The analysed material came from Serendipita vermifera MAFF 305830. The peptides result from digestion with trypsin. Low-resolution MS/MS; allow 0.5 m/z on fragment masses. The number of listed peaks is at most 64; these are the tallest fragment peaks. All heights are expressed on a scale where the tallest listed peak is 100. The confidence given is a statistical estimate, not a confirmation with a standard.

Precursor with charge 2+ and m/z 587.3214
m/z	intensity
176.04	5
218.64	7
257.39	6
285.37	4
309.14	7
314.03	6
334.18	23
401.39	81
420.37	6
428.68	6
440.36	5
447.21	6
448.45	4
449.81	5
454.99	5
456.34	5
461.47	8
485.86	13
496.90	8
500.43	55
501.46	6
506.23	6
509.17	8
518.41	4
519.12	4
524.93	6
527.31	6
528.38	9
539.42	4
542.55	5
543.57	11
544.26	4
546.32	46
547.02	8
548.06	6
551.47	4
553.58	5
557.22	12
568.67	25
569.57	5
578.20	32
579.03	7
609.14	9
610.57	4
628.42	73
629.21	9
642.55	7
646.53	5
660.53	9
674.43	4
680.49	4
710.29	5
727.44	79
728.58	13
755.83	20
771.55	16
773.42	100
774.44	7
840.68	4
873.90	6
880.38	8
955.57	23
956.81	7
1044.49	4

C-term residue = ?
Arginine, written R.

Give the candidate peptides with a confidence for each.
1. AFDIVQVPER (confidence 99%)

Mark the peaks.
773.42 (b7); 401.39 (y3); 727.44 (y6); 628.42 (y5); 500.43 (y4); 546.32 (b5); 578.20 (parent-H2O(2+)); 955.57 (y8); 334.18 (b3); 728.58 (y6 iso1); 528.38 (b5-H2O); 774.44 (b7 iso1); 447.21 (b4); 501.46 (y4 iso1); 840.68 (y7); 674.43 (b6)

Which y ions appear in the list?
y3, y4, y5, y6, y7 and y8.